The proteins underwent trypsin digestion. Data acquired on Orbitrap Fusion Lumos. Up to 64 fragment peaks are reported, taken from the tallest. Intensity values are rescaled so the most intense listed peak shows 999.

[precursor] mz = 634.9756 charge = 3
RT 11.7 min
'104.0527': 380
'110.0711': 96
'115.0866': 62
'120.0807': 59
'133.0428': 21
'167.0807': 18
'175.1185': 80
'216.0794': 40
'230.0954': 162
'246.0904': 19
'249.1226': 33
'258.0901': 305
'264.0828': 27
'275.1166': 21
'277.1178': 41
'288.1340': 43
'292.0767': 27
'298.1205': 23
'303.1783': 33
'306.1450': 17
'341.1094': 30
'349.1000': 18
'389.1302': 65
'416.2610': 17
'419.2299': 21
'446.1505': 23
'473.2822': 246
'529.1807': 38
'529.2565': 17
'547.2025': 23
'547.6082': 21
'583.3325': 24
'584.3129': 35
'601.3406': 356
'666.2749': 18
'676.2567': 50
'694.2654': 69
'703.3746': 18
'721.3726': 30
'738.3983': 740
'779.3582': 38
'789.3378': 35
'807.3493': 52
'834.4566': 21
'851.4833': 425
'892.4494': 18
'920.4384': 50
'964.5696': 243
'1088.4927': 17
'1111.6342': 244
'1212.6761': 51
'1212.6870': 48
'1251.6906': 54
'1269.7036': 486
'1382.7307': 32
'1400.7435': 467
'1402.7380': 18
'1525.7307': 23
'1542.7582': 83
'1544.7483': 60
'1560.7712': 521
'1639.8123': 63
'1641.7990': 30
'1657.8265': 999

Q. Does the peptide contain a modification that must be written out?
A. Yes, it is modified: carbamidomethylation on C5.

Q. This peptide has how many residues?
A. It contains 17 residues.

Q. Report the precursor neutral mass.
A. That works out to 1901.905 Da: (m/z − 1.00728) × 3.

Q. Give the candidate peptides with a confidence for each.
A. GGMPC[Carbamidomethyl]MGTFLLHQGIQR [0.99]

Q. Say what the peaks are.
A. {"imm(M)": 104.0527, "imm(H)": 110.0711, "imm(F)": 120.0807, "imm(C(cam))": 133.0428, "y1": 175.1185, "internal PC[Carbamidomethyl]-CO": 230.0954, "b3": 246.0904, "internal TF": 249.1226, "internal PC[Carbamidomethyl]": 258.0901, "internal C[Carbamidomethyl]M-CO": 264.0828, "internal GTF-H2O": 288.1340, "internal C[Carbamidomethyl]M": 292.0767, "y2": 303.1783, "internal GTF": 306.1450, "internal C[Carbamidomethyl]MG": 349.1000, "internal MPC[Carbamidomethyl]": 389.1302, "y3": 416.2610, "internal GTFL": 419.2299, "internal GMPC[Carbamidomethyl]": 446.1505, "y4": 473.2822, "internal PC[Carbamidomethyl]MGT": 547.2025, "y5-NH3": 584.3129, "y5": 601.3406, "internal PC[Carbamidomethyl]MGTF": 694.2654, "y6-NH3": 721.3726, "y6": 738.3983, "y7-NH3": 834.4566, "y7": 851.4833, "y8": 964.5696, "y9": 1111.6342, "y10": 1212.6870, "y11-H2O": 1251.6906, "y11": 1269.7036, "y12-H2O": 1382.7307, "y12": 1400.7435, "y13-H2O": 1542.7582, "y13": 1560.7712, "y14-H2O": 1639.8123, "y14": 1657.8265}

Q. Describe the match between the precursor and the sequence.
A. The calculated m/z comes out at 634.9760, for an error of -0.7 ppm.